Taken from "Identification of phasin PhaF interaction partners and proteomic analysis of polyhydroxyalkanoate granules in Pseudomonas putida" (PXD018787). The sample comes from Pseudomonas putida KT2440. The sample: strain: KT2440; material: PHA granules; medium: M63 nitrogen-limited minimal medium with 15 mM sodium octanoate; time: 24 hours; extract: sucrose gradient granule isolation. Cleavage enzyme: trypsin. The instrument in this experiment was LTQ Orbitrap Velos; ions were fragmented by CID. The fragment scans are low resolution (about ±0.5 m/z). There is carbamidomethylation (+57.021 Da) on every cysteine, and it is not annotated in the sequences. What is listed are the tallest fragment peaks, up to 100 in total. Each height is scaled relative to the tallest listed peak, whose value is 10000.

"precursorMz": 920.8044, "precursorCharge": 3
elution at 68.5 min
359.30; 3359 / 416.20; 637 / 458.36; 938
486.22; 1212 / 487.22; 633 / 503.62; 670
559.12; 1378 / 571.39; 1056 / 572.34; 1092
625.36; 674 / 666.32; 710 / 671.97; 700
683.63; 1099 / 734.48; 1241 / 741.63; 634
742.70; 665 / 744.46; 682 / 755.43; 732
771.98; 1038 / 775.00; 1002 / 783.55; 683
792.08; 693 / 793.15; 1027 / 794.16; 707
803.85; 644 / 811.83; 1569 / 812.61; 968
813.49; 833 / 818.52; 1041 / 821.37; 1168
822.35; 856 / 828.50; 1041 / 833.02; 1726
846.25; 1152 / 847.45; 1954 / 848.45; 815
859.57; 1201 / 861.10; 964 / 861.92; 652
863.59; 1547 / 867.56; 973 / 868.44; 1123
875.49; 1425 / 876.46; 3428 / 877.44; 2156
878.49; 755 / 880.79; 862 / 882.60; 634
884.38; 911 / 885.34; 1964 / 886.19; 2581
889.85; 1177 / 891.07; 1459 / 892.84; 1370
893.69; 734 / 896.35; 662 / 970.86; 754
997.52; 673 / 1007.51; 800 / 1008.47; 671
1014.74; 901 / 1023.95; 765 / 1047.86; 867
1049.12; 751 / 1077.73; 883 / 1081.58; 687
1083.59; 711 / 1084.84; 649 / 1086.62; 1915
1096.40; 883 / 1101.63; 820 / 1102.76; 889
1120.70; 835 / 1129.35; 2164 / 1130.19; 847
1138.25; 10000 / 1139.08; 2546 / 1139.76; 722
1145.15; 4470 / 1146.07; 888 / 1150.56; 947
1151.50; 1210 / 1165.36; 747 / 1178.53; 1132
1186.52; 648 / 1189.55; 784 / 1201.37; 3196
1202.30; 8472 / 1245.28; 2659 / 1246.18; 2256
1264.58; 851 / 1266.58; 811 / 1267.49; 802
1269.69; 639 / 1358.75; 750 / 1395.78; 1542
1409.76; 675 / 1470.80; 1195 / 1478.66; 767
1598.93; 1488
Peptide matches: {"DISGLPLDIDVSGISQGGQSSYVLSPR": 0.90}
Mods: none | Formula: C119H194N32O43 | Error: -2.3 ppm | Matched intensity: 29% | Bonds covered: 11 of 26 | Protein match: p-47-related protein (PP_2007, Q88LC8) | Position in protein: 202-228 | Protein's organism: Pseudomonas putida | Measured neutral mass: 2759.391 Da
Peak assignments: y3+ at 359.30; y5+ at 571.39; y6+ at 734.48; y7+ at 821.37; y11+ at 1150.56; y13++ at 683.63; y14+ at 1478.66; y22++ at 1138.25; y25++ at 1266.58; b5+ at 486.22; b14+ at 1395.78; b23++ at 1145.15; b24++ at 1201.37; b25++ at 1245.28; b11-H2O+ at 1120.70; b22-H2O++ at 1086.62; a5+ at 458.36; a8+ at 783.55